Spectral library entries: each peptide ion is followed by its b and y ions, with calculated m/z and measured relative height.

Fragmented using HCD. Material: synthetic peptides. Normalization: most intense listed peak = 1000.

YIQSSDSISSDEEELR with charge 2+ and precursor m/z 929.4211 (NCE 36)
175.12:305 "y1"
277.15:244 "b2"
288.20:317 "y2"
405.21:119 "b3"
417.25:149 "y3"
546.29:214 "y4"
675.33:574 "y5"
790.36:134 "y6"
877.39:280 "y7"
964.42:1000 "y8"
1077.51:288 "y9"
1164.54:589 "y10"
1279.56:255 "y11"
1366.60:332 "y12"
1453.63:569 "y13"
1581.69:101 "y14"

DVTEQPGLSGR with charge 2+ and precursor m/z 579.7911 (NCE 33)
175.12:30 "y1"
215.10:147 "b2"
232.14:27 "y2"
293.67:26 "y6²⁺"
316.15:85 "b3"
319.17:67 "y3"
432.26:10 "y4"
445.19:31 "b4"
489.28:62 "y5"
573.25:10 "b5"
586.33:1000 "y6"
714.39:217 "y7"
843.43:137 "y8"
927.44:16 "b9"
944.48:212 "y9"

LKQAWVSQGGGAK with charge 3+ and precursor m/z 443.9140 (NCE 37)
147.11:568 "y1"
195.11:46 "y5²⁺"
218.15:183 "y2"
242.19:108 "b2"
275.17:194 "y3"
314.18:69 "b5²⁺"
332.19:280 "y4"
370.24:81 "b3"
389.21:931 "y5"
407.23:54 "b7²⁺"
441.28:104 "b4"
517.27:198 "y6"
604.30:1000 "y7"
627.36:189 "b5"
703.37:164 "y8"
813.46:48 "b7"

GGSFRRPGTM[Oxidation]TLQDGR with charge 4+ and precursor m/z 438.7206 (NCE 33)
115.05:19 "b2"
175.12:135 "y1"
202.08:18 "b3"
232.14:824 "y2"
238.12:15 "y4²⁺"
253.13:23 "b5²⁺"
331.18:38 "b6²⁺"
347.17:386 "y3"
355.17:11 "b10³⁺"
388.86:16 "b11³⁺"
408.22:20 "b8²⁺"
458.74:360 "b9²⁺"
475.23:1000 "y4"
532.26:412 "b10²⁺"
582.78:571 "b11²⁺"
588.31:60 "y5"
639.32:66 "b12²⁺"
661.35:22 "b6"
689.36:30 "y6"
702.36:15 "y12²⁺"